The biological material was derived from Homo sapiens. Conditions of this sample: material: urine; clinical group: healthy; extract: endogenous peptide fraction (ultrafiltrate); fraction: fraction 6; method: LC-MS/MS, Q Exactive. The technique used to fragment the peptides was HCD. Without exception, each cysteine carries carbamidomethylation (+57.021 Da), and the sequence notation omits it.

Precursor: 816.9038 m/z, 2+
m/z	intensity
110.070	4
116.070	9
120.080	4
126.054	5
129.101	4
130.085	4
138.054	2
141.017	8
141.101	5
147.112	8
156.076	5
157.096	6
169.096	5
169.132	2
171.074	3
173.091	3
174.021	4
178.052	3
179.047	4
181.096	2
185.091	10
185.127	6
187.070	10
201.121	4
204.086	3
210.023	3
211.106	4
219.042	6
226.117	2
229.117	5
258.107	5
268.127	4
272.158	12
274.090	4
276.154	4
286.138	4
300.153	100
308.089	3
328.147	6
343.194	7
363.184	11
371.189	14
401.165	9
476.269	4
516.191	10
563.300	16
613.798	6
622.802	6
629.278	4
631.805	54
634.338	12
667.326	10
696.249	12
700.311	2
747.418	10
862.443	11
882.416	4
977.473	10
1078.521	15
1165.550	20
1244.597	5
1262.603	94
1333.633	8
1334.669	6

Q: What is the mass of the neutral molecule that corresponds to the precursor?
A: From (m/z − 1.00728) × 2 we get 1631.793 Da.

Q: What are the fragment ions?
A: 129.101 (y1-H2O), 130.085 (y1-NH3), 141.101 (int AP-CO), 147.112 (y1), 157.096 (int PS-CO), 169.096 (int AP), 185.091 (int PS), 185.127 (int IA), 187.070 (b2), 201.121 (int SL), 229.117 (int DI), 268.127 (int PST-H2O), 272.158 (a3), 276.154 (y2), 286.138 (int PST), 300.153 (b3), 343.194 (a4), 363.184 (y3), 371.189 (b4), 401.165 (int PSTD), 476.269 (y4), 516.191 (int PSTDD), 563.300 (y5), 622.802 (y12-H2O 2+), 629.278 (int PSTDDL), 631.805 (y12 2+), 634.338 (y6), 667.326 (y13 2+), 747.418 (y7), 862.443 (y8), 977.473 (y9), 1078.521 (y10), 1165.550 (y11), 1244.597 (y12-H2O), 1262.603 (y12), 1333.633 (y13)

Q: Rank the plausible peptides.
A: ADIAPSTDDLASLSEK
Estimated confidence: 99%
Other possibilities: none in contention

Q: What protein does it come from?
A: Microfibrillar-associated protein 5 (MFAP5, Q13361), residues 63 to 78.